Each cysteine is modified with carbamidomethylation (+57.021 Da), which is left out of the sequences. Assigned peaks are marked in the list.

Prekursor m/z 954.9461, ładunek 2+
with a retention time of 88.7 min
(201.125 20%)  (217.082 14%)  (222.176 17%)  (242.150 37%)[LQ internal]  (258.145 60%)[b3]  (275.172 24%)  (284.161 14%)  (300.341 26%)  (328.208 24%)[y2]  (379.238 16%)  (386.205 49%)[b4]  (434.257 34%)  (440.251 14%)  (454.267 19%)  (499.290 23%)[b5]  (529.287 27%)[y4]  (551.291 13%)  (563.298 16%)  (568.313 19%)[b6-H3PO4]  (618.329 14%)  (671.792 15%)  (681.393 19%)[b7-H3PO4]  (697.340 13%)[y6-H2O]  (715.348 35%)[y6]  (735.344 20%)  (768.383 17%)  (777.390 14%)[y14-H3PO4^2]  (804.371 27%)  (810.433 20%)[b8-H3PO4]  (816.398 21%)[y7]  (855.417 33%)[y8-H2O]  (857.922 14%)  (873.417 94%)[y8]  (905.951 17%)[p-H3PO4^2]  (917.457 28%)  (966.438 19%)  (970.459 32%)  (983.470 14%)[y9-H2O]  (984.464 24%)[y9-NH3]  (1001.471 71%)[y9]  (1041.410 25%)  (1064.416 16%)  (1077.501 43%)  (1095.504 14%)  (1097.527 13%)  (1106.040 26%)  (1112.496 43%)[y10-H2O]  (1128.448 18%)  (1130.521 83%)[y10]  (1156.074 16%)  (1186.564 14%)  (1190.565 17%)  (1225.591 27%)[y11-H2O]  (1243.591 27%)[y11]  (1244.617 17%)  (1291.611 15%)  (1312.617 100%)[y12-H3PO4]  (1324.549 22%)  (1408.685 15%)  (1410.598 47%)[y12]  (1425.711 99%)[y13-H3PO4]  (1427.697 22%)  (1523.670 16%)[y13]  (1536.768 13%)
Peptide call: SGLQLS(+79.97)LEQGTGENSFR(+6.02)
How sure: confident
Close rivals: nothing close
Formula: C70[13C]6H124N23O32P | Explained intensity: 60% | Cleavages seen: 11 of 16 | Source protein: Nuclear autoantigen Sp-100 (SP100, P23497) | Organism: Homo sapiens | Order taken from the database: S1-L3, G12-E13, N14-S15, F16-R17

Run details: This one is from Homo sapiens. Experimental condition: strain: Jurkat (CD22BBz CAR clone) co-incubated with NALM6; material: cells; time: 15 min co-incubation; extract: phosphopeptides (TiO2 and Fe-NTA enrichment); fraction: high pH fraction 6. The digest was prepared with trypsin. Spectra were recorded on Q Exactive HF-X using HCD fragmentation.